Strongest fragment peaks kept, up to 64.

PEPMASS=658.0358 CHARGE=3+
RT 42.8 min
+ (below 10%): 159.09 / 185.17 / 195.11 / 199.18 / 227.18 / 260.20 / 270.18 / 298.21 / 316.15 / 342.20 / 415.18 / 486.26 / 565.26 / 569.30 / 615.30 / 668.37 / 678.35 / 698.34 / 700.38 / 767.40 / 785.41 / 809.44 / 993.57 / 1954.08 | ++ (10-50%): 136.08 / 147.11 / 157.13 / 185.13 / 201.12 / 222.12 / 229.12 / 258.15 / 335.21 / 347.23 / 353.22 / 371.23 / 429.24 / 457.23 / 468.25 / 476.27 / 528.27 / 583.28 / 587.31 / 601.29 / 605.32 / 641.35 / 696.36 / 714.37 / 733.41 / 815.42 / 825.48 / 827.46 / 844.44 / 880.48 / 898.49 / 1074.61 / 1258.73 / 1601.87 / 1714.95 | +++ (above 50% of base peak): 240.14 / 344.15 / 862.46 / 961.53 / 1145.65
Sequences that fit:
1) EKIDDIIAIVEKEESIK | 99%
Modifications: none
Chemical formula: C87H150N20O31
Monoisotopic mass: 1971.0776 Da
Bonds covered: 15 of 16
Taxon: Plasmodium falciparum
Precursor neutral mass: 1971.086 Da
Order not shown by the fragments: E1-K2
Fragment assignments:
  240.14 b(2)-H2O
  961.53 y(8)
  344.15 internal IDD
  1145.65 y(10)
  862.46 y(7)
  1074.61 y(9)
  733.41 y(6)
  457.23 internal IDDI
  147.11 y(1)
  1258.73 y(11)
  696.36 b(6)-H2O
  605.32 y(5)
  353.22 b(3)-H2O
  201.12 internal SI
  371.23 b(3)
  258.15 b(2)
  583.28 b(5)-H2O
  714.37 b(6)
  844.44 y(7)-H2O
  229.12 internal ID
  468.25 b(4)-H2O
  898.49 b(8)
  880.48 b(8)-H2O
  476.27 y(4)
  1601.87 y(14)
  347.23 y(3)
  587.31 y(5)-H2O
  1714.95 y(15)
  185.13 internal IA
  827.46 b(7)
  601.29 b(5)
  157.13 internal IA-CO
  809.44 b(7)-H2O
  298.21 internal IIA
  486.26 b(4)
  342.20 internal DII
  199.18 internal II-CO
  260.20 y(2)
  227.18 internal II
  993.57 b(9)-H2O

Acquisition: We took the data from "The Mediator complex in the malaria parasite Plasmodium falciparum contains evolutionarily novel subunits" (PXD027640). Organism(s): Plasmodium falciparum 3D7. Sample details: strain: 3D7; genotype: PfMed31 HA-tagged; treatment: bait: PfMed31-HA. Proteins were subjected to digestion with trypsin. The instrument was Q Exactive.